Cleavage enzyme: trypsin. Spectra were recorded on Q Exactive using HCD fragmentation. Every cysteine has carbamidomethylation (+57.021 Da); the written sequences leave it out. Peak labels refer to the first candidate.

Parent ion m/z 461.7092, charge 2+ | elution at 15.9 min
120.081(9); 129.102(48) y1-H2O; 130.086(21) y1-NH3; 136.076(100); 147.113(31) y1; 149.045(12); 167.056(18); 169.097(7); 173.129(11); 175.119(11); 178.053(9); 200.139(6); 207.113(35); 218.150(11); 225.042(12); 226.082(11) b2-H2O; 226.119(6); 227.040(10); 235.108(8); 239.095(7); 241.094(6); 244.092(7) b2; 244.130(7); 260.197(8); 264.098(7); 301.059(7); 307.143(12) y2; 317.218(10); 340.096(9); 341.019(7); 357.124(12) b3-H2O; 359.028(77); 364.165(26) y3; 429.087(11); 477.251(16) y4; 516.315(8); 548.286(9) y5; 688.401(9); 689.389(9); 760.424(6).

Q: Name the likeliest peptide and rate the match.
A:
1. ENMAIGCK: 99%